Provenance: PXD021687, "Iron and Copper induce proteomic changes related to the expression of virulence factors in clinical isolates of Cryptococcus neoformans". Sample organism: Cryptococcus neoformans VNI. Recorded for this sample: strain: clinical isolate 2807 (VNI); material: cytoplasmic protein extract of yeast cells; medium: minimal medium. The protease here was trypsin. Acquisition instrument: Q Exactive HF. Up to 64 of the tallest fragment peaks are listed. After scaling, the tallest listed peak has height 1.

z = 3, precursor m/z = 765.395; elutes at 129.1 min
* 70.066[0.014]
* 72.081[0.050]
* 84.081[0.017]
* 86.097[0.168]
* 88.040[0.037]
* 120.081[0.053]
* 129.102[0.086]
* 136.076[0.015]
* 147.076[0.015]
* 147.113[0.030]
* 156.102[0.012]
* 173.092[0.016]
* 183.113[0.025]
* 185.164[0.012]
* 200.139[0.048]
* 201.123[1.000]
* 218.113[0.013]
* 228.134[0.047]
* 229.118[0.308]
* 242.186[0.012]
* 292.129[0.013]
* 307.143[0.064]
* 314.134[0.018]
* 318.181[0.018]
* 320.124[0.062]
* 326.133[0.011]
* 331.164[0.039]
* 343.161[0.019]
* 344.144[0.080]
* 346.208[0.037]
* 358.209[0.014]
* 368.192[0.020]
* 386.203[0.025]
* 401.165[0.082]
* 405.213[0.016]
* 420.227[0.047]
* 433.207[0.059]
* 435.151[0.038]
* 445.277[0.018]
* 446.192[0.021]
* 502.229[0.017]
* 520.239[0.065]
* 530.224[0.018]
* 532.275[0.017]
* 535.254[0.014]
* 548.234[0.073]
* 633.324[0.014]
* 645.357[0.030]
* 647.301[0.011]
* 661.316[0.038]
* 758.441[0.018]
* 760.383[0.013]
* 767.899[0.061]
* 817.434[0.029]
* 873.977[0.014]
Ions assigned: 70.066 -> imm P, 72.081 -> imm V, 84.081 -> imm K-NH3, 86.097 -> imm L/I, 88.040 -> a1, 120.081 -> imm F, 129.102 -> y1-H2O, 147.113 -> y1, 201.123 -> a2, 229.118 -> b2, 242.186 -> internal LK, 307.143 -> y2, 318.181 -> internal GFL, 320.124 -> internal DGF, 326.133 -> b3-H2O, 344.144 -> b3, 401.165 -> b4, 420.227 -> y3, 433.207 -> internal IDGF, 502.229 -> internal IDIC[+57.0215], 520.239 -> a5, 530.224 -> b5-H2O, 535.254 -> y4, 548.234 -> b5, 633.324 -> a6, 661.316 -> b6, 760.383 -> b7, 767.899 -> y14++, 817.434 -> y15++, 873.977 -> y16++
Best candidate: DIDGFLVGGASLKPEFIDIC[+57.0215]K
Match confidence: secure
Monoisotopic mass: 2293.1664 Da
Cleavages seen: 10 of 20
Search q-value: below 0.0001
Taxon: Cryptococcus neoformans
Residues whose order the peaks leave open: D1-I2, G8-I17